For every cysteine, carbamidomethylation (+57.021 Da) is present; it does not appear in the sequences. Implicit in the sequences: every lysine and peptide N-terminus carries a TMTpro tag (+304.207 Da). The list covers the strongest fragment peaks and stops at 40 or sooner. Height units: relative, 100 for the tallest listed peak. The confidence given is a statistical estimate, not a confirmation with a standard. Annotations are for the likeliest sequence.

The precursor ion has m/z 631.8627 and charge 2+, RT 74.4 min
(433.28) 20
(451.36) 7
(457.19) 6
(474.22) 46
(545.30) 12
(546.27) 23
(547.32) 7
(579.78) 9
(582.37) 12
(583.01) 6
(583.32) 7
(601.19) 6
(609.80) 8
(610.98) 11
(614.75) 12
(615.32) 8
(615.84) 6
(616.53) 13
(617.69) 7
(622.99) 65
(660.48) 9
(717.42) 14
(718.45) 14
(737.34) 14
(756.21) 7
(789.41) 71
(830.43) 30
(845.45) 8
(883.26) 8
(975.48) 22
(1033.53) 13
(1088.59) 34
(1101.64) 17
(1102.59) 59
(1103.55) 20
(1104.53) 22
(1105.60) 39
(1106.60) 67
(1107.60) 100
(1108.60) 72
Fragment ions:
474.22  y3
830.43  y7
433.28  b1
547.32  b3
660.48  b4
789.41  b5
975.48  b6
1088.59  b7
457.19  y3-NH3
622.99  p-H2O++
Peptide call: QGGLEWLR
Reliability: high, 99%
Mods: only the fixed ones; Formula: C51[13C]7H92N14[15N]2O15; Monoisotopic mass: 1261.7104 Da; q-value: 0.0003; Protein match: Sugar ABC transporter sugar-binding protein (KY5_6173, A0A291QHK6); Protein positions: 365-372; Observed mass: 1261.711 Da; Residues whose order the peaks leave open: none

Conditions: In terms of species, the sample is from Streptomyces formicae. The sample: material: whole-cell biomass; medium: SFM agar; time: 5 days growth. The peptides come from proteins digested with trypsin. MS instrument: Orbitrap Eclipse | fragmentation: CID. MS2 resolution: low (0.5 m/z tolerance).